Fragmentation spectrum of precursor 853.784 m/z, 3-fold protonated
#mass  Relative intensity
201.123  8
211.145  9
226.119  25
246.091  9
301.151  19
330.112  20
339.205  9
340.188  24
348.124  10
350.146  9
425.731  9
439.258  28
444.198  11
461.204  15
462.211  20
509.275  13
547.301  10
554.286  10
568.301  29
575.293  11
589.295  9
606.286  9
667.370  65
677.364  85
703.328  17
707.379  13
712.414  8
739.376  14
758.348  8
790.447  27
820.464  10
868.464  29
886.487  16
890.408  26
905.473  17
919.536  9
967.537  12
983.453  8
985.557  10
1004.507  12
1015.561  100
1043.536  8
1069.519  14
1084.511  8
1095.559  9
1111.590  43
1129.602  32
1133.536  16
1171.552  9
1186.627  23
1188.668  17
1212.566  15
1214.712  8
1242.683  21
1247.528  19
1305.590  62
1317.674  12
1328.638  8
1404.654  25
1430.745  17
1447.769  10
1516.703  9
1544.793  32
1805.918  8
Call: RGAIVNTSSVGSLMGNPQLPAYGAAK (90%)
Modifications: none; Calculated monoisotopic mass: 2558.3275 Da; Share of listed intensity explained: 40%; Bond coverage: 11 of 25; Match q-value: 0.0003; Protein's organism: Streptomyces rimosus; Neutral mass: 2558.330 Da
Annotation: 509.275 y5, 677.364 y7, 790.447 y8, 1015.561 y10, 1186.627 y12, 1317.674 y13, 712.414 b7, 886.487 b9, 985.557 b10, 1129.602 b12, 1242.683 b13, 1430.745 b15, 1544.793 b16, 201.123 y2-NH3, 868.464 b9-H2O, 967.537 b10-H2O, 1111.590 b12-H2O, 339.205 int(PQL)

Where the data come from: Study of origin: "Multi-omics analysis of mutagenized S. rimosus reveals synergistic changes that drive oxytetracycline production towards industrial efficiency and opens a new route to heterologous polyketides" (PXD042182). Organism: Streptomyces rimosus subsp. rimosus. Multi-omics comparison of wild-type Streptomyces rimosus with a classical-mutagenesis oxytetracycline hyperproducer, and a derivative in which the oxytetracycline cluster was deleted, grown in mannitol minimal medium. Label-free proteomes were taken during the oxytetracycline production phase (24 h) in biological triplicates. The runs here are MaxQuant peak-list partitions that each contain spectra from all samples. Sample details: material: cells. Digestion was done with trypsin. Data acquired on Q Exactive HF. These are deconvoluted peaks, so an ion of higher charge, the precursor included, can appear at its 1+ m/z.